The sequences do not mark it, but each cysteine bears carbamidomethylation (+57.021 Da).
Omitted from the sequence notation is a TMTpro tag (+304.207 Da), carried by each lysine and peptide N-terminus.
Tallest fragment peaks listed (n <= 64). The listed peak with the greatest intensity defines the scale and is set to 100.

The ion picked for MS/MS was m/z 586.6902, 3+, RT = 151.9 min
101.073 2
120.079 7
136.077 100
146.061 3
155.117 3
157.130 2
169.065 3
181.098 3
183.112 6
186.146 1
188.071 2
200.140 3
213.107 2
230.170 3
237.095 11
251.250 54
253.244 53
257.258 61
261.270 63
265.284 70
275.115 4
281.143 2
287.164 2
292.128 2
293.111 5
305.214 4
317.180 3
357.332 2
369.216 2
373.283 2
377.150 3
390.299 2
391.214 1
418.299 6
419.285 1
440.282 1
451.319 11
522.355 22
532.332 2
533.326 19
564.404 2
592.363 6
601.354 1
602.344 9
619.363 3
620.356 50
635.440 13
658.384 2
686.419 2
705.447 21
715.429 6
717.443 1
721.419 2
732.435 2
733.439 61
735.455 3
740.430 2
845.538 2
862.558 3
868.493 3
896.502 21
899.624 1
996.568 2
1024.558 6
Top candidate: LDSIYQVLAK
Estimated probability: 99%
Mods: only the fixed ones | Precursor error: -5.5 ppm | Intensity explained: 47% | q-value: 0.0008 | Taxon: Cricetulus griseus | Measured neutral mass: 1757.049 Da | Order taken from the database: none
Ions assigned:
101.073 2 n/a
120.079 7 n/a
136.077 100 immonium Y
146.061 3 n/a
155.117 3 n/a
157.130 2 n/a
169.065 3 n/a
181.098 3 n/a
183.112 6 n/a
186.146 1 n/a
188.071 2 n/a
200.140 3 n/a
213.107 2 n/a
230.170 3 n/a
237.095 11 n/a
251.250 54 n/a
253.244 53 n/a
257.258 61 n/a
261.270 63 n/a
265.284 70 n/a
275.115 4 n/a
281.143 2 n/a
287.164 2 n/a
292.128 2 internal YQ
293.111 5 n/a
305.214 4 tag ion
317.180 3 n/a
357.332 2 n/a
369.216 2 n/a
373.283 2 n/a
377.150 3 n/a
390.299 2 a1
391.214 1 n/a
418.299 6 b1
419.285 1 n/a
440.282 1 n/a
451.319 11 y1
522.355 22 y2
532.332 2 n/a
533.326 19 b2
564.404 2 n/a
592.363 6 a3
601.354 1 n/a
602.344 9 b3-H2O
619.363 3 n/a
620.356 50 b3
635.440 13 y3
658.384 2 n/a
686.419 2 n/a
705.447 21 a4
715.429 6 b4-H2O
717.443 1 n/a
721.419 2 n/a
732.435 2 n/a
733.439 61 b4
735.455 3 n/a
740.430 2 n/a
845.538 2 y5-NH3
862.558 3 y5
868.493 3 n/a
896.502 21 b5
899.624 1 n/a
996.568 2 a6
1024.558 6 b6

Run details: The sample under study is from Cricetulus griseus. Recorded for this sample: run type: fraction series; strain: CHO-K1 GS; material: cells; extract: tryptic peptides, high pH reversed-phase fraction; fraction: fraction 4. The proteins were cleaved with trypsin. These spectra were measured on timsTOF Pro.